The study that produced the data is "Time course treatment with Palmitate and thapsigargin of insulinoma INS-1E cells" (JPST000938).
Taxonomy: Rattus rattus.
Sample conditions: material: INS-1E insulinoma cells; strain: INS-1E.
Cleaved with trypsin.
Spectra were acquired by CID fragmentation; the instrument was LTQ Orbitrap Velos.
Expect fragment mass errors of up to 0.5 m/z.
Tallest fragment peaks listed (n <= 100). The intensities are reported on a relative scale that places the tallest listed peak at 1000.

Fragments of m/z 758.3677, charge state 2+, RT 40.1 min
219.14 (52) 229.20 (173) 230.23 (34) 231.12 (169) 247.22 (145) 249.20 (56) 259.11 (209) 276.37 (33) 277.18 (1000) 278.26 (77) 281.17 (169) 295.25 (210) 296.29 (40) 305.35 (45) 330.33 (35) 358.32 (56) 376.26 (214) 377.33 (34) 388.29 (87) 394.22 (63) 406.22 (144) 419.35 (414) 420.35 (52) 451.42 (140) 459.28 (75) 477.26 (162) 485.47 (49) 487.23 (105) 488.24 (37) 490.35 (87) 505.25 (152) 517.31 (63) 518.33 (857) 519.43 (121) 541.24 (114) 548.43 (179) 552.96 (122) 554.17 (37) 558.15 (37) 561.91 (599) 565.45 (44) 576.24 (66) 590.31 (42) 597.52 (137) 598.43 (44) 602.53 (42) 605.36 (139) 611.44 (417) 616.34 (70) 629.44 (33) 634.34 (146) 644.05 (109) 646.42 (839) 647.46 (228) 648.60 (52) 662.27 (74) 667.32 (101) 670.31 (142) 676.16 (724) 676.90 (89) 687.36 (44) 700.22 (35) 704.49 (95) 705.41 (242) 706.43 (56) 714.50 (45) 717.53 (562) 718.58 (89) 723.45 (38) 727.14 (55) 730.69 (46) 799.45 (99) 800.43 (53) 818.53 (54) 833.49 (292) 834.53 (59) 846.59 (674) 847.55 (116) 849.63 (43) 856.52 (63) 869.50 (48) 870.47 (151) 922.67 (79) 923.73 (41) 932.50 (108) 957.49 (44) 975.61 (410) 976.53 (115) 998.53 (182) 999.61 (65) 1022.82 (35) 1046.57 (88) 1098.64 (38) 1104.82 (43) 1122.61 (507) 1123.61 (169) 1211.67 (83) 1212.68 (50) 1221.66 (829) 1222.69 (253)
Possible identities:
1. [+304.2054]-NVQAEEM[+15.9949]VEF (firm, 99%)
PTMs: an iTRAQ 8-plex tag on the N-terminus and oxidation on M7
Molecular formula: C58[13C]7H102N15[15N]O23S
Precursor error: -1.4 ppm
Matched intensity: 55%
Peptide ends: one end was not made by the enzyme
Peak assignments: 295.25 = y2, 394.22 = y3, 541.24 = y4, 670.31 = y5, 799.45 = y6, 870.47 = y7, 998.53 = y8, 419.35 = b1, 518.33 = b2, 646.42 = b3, 717.53 = b4, 846.59 = b5, 975.61 = b6, 1122.61 = b7, 1221.66 = b8, 277.18 = y2-H2O, 376.26 = y3-H2O, 629.44 = b3-NH3, 957.49 = b6-H2O, 490.35 = a2, 818.53 = a5, 377.33 = y3-H2O iso1, 420.35 = b1 iso1, 519.43 = b2 iso1, 647.46 = b3 iso1, 718.58 = b4 iso1, 800.43 = y6 iso1, 847.55 = b5 iso1, 976.53 = b6 iso1, 999.61 = y8 iso1, 1123.61 = b7 iso1, 1222.69 = b8 iso1